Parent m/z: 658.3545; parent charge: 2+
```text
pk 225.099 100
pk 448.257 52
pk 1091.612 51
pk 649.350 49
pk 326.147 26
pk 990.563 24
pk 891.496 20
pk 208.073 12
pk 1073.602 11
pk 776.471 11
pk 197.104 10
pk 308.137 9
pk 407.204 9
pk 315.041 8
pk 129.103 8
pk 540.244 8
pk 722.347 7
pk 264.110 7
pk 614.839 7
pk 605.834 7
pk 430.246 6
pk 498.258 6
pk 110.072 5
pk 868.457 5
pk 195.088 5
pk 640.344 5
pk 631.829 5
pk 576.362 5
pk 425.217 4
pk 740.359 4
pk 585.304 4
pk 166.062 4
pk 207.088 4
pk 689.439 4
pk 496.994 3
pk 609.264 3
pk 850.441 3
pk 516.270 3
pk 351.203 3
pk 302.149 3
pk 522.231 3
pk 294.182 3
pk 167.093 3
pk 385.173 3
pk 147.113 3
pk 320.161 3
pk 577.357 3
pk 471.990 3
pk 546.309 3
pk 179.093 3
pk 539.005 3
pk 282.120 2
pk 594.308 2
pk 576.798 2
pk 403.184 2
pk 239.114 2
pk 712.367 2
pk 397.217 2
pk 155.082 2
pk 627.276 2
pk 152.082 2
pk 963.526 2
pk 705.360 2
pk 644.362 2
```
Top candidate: SHTVDSLKPGFK
Confidence: very high
Modifications: none; Precursor mass error: +0.9 ppm; Explained intensity: 83%; Bonds covered: 11 of 11; Organism: Homo sapiens; Neutral mass: 1314.694 Da
Peak assignments: 147.113 is y1, 294.182 is y2, 351.203 is y3, 448.257 is y4, 689.439 is y6, 776.471 is y7, 891.496 is y8, 990.563 is y9, 1091.612 is y10, 546.309 is y10++, 614.839 is y11++, 225.099 is b2, 326.147 is b3, 425.217 is b4, 540.244 is b5, 627.276 is b6, 740.359 is b7, 868.457 is b8, 585.304 is b11++, 129.103 is y1-H2O, 430.246 is y4-H2O, 1073.602 is y10-H2O, 605.834 is y11-H2O++, 207.088 is b2-H2O, 308.137 is b3-H2O, 407.204 is b4-H2O, 522.231 is b5-H2O, 609.264 is b6-H2O, 722.347 is b7-H2O, 850.441 is b8-H2O, 197.104 is a2, 712.367 is a7, 649.350 is prec-H2O++, 155.082 is internal PG, 239.114 is internal HT, 302.149 is internal PGF, 403.184 is internal TVDS, 110.072 is imm H

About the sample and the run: The sample was obtained from Homo sapiens. Fragmentation was done with HCD.